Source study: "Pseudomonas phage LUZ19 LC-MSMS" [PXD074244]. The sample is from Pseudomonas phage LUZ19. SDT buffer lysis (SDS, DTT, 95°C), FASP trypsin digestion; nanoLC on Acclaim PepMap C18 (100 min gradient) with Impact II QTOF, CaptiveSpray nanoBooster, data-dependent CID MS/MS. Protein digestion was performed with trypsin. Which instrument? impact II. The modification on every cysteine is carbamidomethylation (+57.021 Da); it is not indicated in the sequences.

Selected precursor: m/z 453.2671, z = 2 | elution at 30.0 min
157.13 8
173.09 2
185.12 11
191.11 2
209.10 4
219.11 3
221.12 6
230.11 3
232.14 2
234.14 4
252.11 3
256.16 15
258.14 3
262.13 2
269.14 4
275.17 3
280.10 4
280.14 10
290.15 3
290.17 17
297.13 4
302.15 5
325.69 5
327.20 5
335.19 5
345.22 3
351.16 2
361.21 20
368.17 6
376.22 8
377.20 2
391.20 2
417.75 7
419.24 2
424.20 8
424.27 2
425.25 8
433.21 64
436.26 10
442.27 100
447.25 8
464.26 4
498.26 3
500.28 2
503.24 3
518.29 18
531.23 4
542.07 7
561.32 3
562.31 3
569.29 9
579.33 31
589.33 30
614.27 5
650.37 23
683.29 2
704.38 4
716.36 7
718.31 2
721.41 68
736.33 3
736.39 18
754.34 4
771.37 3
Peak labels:
- 232.14: y2
- 345.22: y3
- 442.27: y4
- 579.33: y5
- 290.17: y5++
- 650.37: y6
- 325.69: y6++
- 721.41: y7
- 361.21: y7++
- 417.75: y8++
- 185.12: b2
- 256.16: b3
- 327.20: b4
- 464.26: b5
- 561.32: b6
- 424.27: y4-H2O
- 425.25: y4-NH3
- 562.31: y5-NH3
- 704.38: y7-NH3
- 157.13: a2
- 436.26: a5
- 280.14: internal AAH
- 419.24: internal AHPL
Best match: AIAAHPLGR (0.99)
Calculated mass: 904.5243 Da | Mass error: -5.1 ppm | Intensity explained: 56% | Cleavages seen: 7 of 8 | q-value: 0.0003 | From protein: Major capsid protein (gp32, A9J7B7) | Species: Pseudomonas phage | Residues the ladder does not order: G8-R9